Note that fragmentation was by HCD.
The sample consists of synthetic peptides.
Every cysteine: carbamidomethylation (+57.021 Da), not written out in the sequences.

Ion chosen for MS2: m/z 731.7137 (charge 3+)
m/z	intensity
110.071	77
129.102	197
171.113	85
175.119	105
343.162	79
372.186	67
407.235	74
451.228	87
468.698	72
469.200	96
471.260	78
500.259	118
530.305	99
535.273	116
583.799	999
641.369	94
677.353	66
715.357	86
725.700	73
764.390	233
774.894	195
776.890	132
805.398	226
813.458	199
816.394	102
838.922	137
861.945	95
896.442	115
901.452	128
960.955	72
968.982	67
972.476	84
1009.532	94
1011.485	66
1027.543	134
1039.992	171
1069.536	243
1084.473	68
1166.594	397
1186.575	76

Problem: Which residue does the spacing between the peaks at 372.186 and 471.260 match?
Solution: The gap comes to 99.074. The residue that fits is valine (V), residue mass 99.068.

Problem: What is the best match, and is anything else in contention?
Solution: KQDVLGPSTTPPAHSSSNTIR
Posterior probability: 0.99

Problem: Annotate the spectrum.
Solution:
| m/z | ion |
|---|---|
| 175.119 | y1 +R |
| 677.353 | y6 |
| 764.390 | y7 +S |
| 901.452 | y8 +H |
| 451.228 | y8++ |
| 972.476 | y9 +A |
| 1069.536 | y10 +P |
| 535.273 | y10++ |
| 1166.594 | y11 +P |
| 583.799 | y11++ |
| 776.890 | y15++ |
| 805.398 | y16++ +G |
| 861.945 | y17++ +L |
| 968.982 | y19++ +DV |
| 372.186 | b3 +KQD |
| 471.260 | b4 +V |
| 641.369 | b6 +LG |
| 1027.543 | b10 |
| 1009.532 | b10-H2O |
| 725.700 | precursor-H2O+++ |
| 171.113 | internal LG |
| 343.162 | internal QDV |
| 110.071 | immonium H |

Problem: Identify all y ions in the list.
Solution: y1, y6, y7, y8, y9, y10, y11, y15, y16, y17 and y19.

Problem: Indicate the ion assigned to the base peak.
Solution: m/z 583.799 is identified as y11++, representing the last 11 residues (PPAHSSSNTIR), charge 2+.

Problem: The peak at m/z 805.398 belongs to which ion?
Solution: m/z 805.398 = y16++; the last 16 residues (GPSTTPPAHSSSNTIR), charge 2+.

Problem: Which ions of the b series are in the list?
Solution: b3, b4, b6 and b10.